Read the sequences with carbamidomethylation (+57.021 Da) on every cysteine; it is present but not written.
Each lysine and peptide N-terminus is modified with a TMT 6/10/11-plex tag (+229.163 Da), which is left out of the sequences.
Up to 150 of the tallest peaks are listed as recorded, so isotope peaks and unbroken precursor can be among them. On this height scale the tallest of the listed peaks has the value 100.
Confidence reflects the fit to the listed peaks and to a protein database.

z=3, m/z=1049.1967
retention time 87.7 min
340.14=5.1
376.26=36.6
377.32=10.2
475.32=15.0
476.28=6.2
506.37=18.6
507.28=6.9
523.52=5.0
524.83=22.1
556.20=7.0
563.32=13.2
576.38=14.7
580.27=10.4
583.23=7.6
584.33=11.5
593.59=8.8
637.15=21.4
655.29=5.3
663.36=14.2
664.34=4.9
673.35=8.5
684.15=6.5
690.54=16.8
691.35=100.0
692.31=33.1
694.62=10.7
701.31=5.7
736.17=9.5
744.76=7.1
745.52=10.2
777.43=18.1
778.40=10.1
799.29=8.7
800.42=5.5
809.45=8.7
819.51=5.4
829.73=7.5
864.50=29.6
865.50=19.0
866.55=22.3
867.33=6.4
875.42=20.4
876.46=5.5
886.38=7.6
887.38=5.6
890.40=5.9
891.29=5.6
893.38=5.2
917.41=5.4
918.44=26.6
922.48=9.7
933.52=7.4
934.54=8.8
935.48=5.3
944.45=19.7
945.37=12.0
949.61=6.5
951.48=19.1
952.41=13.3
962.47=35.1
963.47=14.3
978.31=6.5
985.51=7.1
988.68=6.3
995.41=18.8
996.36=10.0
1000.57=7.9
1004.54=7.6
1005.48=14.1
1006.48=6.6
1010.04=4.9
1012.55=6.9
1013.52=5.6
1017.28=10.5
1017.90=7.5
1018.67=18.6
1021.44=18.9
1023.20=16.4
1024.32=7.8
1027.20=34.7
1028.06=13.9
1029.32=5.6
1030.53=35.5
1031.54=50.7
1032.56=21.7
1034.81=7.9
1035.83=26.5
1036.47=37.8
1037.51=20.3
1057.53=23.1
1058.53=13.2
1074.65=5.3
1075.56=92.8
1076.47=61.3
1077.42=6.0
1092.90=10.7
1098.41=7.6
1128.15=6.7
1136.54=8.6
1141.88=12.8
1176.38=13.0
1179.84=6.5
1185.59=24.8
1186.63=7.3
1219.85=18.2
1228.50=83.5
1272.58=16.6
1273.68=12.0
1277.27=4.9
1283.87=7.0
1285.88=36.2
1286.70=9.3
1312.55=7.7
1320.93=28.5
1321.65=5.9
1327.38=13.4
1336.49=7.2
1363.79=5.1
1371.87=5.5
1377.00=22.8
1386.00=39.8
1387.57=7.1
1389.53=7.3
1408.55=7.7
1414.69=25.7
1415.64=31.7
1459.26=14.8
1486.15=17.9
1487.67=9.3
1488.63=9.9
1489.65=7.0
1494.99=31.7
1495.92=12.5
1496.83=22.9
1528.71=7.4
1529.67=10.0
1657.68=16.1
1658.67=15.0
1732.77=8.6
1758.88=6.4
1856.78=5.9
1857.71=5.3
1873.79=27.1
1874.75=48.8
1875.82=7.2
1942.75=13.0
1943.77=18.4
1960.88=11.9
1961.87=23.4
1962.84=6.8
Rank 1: FEGQPSSLPLENETDSHPSSSNTVK (99%)
Modified residues: only the fixed ones; Molecular formula: C129[13C]8H215N33[15N]2O49; Calculated mass: 3144.5617 Da; Share of listed intensity explained: 56%; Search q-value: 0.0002; Neutral mass: 3144.568 Da
Peak labels: b4 691.35; b8 1075.56; b21(2+) or y21(2+) 1228.50; b8 13C 1076.47; y8-17 1031.54; b24(2+) 1386.00; y17(2+) 1036.47; y1 376.26; b22(2+) 1285.88; y8-18 1030.53; b7 962.47; y17-18(2+) 1027.20; b4 13C 692.31; y6 864.50; y23(2+) 1320.93; b15 1873.79; b11 1414.69; y9 1185.59; b8-18 1057.53; y14(2+) 866.55; y8(2+) 524.83; y8-17 13C 1032.56; b6 875.42; b7-18 944.45; y7 951.48; y6 13C 865.50; b2 506.37; y5 777.43; y4 690.54; y10 1272.58; b13 1657.68; y2 475.32; b13 13C 1658.67; y3 576.38; b7 13C 963.47; a4 663.36; y7 13C 952.41; b3 563.32; b19(2+) 1141.88; y10 13C 1273.68; b7-18 13C 945.37; b16 1960.88; y5 13C 778.40; y12 1488.63; y13(2+) 809.45; y19(2+) 1136.54; b4-18 or y4-17 673.35; y7-18 933.52; b12 1528.71; y9 13C 1186.63; y11 1387.57; y12 13C 1489.65; b2 13C 507.28; b14 1758.88; b6 13C 876.46

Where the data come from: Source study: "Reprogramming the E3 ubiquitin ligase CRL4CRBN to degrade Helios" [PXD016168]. The sample was obtained from Homo sapiens. Experimental condition: run type: fraction series; strain: Jurkat; material: cells; health: T-cell acute lymphoblastic leukemia cell line; time: 4 hours; tmt channels: vehicle (DMSO) x3, ALV1 1 µM, ALV2 1 µM; fraction: 5. The peptides come from proteins digested with trypsin. Fragmentation: CID; instrument: Orbitrap Fusion Lumos. Low-resolution MS/MS; allow 0.5 m/z on fragment masses.